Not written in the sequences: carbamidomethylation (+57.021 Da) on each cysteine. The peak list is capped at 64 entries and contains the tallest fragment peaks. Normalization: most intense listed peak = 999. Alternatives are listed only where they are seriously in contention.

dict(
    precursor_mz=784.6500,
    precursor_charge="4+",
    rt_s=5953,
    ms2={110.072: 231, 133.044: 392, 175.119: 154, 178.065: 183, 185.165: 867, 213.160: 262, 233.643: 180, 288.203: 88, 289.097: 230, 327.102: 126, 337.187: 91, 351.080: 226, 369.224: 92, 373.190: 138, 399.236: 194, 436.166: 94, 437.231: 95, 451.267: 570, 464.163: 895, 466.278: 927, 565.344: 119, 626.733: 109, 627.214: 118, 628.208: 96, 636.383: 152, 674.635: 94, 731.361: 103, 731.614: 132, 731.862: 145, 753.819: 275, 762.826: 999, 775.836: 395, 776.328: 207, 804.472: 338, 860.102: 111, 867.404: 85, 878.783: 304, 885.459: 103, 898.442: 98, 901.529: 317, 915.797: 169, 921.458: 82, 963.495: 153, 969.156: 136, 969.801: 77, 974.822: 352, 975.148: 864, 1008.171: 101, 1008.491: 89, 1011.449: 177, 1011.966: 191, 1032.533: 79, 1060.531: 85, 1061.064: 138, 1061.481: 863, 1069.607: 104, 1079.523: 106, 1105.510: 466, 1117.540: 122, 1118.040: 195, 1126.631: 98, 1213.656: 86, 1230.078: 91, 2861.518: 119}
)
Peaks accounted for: 175.12 y1+ +R, 369.22 y3+ +PP, 466.28 y4+ +P, 233.64 y4++, 565.34 y5+ +V, 636.38 y6+ +A, 804.47 y8+ +PA, 901.53 y9+ +P, 451.27 y9++, 1069.61 y11+ +PA, 1126.63 y12+ +G, 1213.66 y13+ +S, 885.46 y18++, 963.50 y20++ +GV, 1060.53 y22++ +GH, 878.78 y28+++, 921.46 y29+++ +Q, 974.82 y30+++ +C, 731.36 y30++++, 213.16 b2+ +LV, 373.19 b3+ +C, 1117.54 b23++, 185.17 a2+, 337.19 int(APPA), 110.07 imm. H, 133.04 imm. C(cam), 731.61 y30++++ isotope, 731.86 y30++++ 2nd isotope, 975.15 y30+++ isotope, 1118.04 b23++ isotope
Top candidate: LVCQGSEGALGHGVGPHQHSGPAPPAAVPPPR with an M+1 precursor
Estimated confidence: fairly confident, 90%
Modifications: only the fixed ones; Elemental formula: C136H212N44O40S; Theoretical neutral mass: 3133.5628 Da; Explained intensity: 51%; Cleavages seen: 16 of 31; Order taken from the database: L1-V2, G5-L10, G11-H12, G13-V14, G15-H19, P22-A23, P25-A26

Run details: The sample comes from Homo sapiens. Sample details: material: cells; extract: HLA class I bound peptides (immunoprecipitation); fraction: SCX fraction 3. MS2 fragmentation method: HCD.